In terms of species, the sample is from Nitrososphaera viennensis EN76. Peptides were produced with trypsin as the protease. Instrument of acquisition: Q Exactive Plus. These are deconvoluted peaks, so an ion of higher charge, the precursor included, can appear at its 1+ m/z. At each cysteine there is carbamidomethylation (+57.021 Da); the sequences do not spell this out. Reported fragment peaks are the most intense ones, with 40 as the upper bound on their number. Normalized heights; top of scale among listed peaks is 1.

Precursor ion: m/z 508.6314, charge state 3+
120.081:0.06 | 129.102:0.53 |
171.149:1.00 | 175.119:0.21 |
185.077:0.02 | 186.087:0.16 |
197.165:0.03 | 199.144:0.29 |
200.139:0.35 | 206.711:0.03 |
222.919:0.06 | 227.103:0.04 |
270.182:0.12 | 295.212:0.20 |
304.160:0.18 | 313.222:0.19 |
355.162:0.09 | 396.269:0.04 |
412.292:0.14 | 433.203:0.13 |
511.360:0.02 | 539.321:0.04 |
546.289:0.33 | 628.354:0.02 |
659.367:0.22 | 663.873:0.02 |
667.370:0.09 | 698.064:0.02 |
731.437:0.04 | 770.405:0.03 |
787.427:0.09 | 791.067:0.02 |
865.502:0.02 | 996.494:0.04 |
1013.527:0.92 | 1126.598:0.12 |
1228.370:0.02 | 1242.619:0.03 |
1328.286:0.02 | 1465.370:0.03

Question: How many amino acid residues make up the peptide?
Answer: Number of residues: 13.

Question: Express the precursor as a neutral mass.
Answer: 1522.872 Da, calculated as (m/z − 1.00728) × 3.

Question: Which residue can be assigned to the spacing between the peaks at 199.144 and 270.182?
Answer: The difference is 71.038, which corresponds to alanine (A), residue mass 71.037.

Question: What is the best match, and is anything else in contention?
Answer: VVAKLPEQILEER
Confidence in the match: 99%
Alternatives: -

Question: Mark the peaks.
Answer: a2 171.149, y1 175.119, b2 199.144, internal AK 200.139, internal PE 227.103, b3 270.182, y2 304.160, internal AKL 313.222, internal PEQ 355.162, internal VAKL 412.292, y3 433.203, b5 511.360, y4 546.289, y5 659.367, y6-17 770.405, y6 787.427, b8 865.502, y8-17 996.494, y8 1013.527, y9 1126.598

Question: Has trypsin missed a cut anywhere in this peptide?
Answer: The peptide has 1, after K4.

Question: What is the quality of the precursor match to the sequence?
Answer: The expected m/z is 508.6312, making the error +0.3 ppm.

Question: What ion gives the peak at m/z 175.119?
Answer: The m/z 175.119 peak is y1, meaning the last residue (R), charge 1+.